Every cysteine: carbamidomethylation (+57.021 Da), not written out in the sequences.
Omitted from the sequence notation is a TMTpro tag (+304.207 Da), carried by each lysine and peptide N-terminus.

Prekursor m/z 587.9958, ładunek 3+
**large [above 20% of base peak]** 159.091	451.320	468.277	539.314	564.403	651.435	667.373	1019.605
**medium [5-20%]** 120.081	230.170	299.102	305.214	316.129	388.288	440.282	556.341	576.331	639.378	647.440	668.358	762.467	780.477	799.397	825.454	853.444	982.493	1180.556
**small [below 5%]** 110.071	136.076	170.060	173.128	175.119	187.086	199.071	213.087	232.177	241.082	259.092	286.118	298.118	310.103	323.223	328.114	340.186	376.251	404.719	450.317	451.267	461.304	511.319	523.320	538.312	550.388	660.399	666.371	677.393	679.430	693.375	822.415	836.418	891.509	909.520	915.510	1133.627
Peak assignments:
- y1, 451.32
- y2, 564.40
- y3, 651.44
- y4, 780.48
- y5, 909.52
- b1, 468.28
- b2, 539.31
- b3, 667.37
- b4, 853.44
- b5, 982.49
- y4-18, 762.47
- y5-18, 891.51
- b4-17, 836.42
- b7-18, 1180.56
- a1, 440.28
- a2, 511.32
- a3, 639.38
- a4, 825.45
- internal EE-18, 241.08
- internal EE, 259.09
- internal WE-18, 298.12
- internal WE, 316.13
- immonium Y, 136.08
- immonium W, 159.09
- tag ion, 305.21
Proposed sequence: YAQWEESLK [secure, 99%]
Modified residues: only the fixed ones
Calculated mass: 1760.9594 Da
Error: +3.5 ppm
Share of listed intensity explained: 69%
Backbone bonds with an ion: 8 of 8
Protein: Crooked neck-like protein 1 (Crnkl1, P63154)
Observed mass: 1760.966 Da
Residues whose order the peaks leave open: none

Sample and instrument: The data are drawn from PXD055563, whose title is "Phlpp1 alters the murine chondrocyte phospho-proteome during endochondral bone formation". Sample organism: Mus musculus. Recorded for this sample: material: chondrocytes; extract: total protein (unenriched); fraction: 04. Proteolysis was carried out with trypsin. The instrument was Orbitrap Fusion Lumos.